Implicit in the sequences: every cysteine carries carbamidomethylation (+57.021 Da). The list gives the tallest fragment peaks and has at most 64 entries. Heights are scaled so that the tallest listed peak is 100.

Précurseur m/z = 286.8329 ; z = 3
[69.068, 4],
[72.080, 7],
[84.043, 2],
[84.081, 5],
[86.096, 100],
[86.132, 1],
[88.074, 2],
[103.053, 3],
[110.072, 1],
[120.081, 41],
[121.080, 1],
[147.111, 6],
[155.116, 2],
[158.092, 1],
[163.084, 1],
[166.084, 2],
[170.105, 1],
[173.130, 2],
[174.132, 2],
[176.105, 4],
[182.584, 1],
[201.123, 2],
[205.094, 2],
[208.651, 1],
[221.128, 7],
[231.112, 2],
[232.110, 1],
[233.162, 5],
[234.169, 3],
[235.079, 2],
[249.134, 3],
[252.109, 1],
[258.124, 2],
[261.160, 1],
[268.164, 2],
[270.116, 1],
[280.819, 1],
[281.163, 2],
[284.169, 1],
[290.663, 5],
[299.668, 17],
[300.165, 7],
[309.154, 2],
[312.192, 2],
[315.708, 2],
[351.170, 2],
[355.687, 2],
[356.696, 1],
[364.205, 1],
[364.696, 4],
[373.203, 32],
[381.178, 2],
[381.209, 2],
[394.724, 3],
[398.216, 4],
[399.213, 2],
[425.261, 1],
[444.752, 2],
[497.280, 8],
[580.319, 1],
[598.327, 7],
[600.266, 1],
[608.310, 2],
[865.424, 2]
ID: IFTVNHK
P(correct): 0.99
Runners-up: -
Calculated monoisotopic mass: 857.4759 Da; Error: +1.1 ppm; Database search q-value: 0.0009; Protein: Complement C3 (C3, P01024); Neutral mass: 857.477 Da
Assigned peaks:
* 147.111 = y1 +K
* 284.169 = y2 +H
* 398.216 = y3 +N
* 497.280 = y4 +V
* 598.327 = y5 +T
* 299.668 = y5^2+
* 373.203 = y6^2+ +F
* 261.160 = b2 +IF
* 356.696 = b6^2+
* 580.319 = y5-18
* 290.663 = y5-18^2+
* 364.696 = y6-17^2+
* 233.162 = a2
* 173.130 = internal TV-28
* 201.123 = internal TV
* 252.109 = internal NH
* 72.080 = V immonium
* 84.081 = K-17 immonium
* 86.096 = L/I immonium
* 110.072 = H immonium
* 120.081 = F immonium

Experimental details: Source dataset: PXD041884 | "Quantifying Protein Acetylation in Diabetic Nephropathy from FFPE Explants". Species of origin: Homo sapiens. Recorded for this sample: material: kidney explant tissue (formalin-fixed paraffin-embedded); clinical group: diabetic kidney disease. Enzymatic digestion was performed using trypsin. The mass spectrometer used was 6550 iFunnel Q-TOF LC/MS, with CID as the fragmentation method.